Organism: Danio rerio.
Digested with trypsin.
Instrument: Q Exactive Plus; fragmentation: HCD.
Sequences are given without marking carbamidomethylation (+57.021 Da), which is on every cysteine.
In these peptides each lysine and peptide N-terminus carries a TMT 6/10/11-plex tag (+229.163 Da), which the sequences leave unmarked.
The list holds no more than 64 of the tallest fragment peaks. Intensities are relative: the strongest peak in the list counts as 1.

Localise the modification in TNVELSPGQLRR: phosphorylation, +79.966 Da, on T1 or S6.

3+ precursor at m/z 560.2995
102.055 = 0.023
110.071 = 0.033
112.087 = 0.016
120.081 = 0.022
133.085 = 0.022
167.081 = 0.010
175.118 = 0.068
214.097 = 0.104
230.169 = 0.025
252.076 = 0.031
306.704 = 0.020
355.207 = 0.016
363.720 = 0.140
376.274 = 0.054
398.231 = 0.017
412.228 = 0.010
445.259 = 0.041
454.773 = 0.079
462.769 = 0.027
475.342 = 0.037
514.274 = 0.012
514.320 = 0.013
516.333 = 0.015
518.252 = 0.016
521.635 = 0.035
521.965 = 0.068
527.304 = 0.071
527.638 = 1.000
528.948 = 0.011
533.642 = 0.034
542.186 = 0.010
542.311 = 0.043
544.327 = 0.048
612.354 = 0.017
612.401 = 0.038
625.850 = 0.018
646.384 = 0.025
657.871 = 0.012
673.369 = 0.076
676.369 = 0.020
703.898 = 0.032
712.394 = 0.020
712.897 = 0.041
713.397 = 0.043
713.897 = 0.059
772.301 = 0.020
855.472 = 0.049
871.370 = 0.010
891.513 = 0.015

Compatible with b2 at 445.259, b3 at 544.327 and b4 at 673.369: S6. Not compatible: T1. The answer is S6, corresponding to TNVELS(ph)PGQLRR.

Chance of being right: 99%
Fragment ions:
- immonium E, 102.06
- immonium R-NH3, 112.09
- y1, 175.12
- tag ion, 230.17
- y6-NH3++, 355.21
- y6++, 363.72
- y7-H3PO4++, 398.23
- b2, 445.26
- y8-H3PO4++, 454.77
- a3, 516.33
- b3-NH3, 527.30
- parent-H3PO4+++, 527.64
- b3, 544.33
- y5-NH3, 612.35
- y11-H3PO4++, 625.85
- b4, 673.37
- b11-H3PO4++, 703.90
- b6-H3PO4, 855.47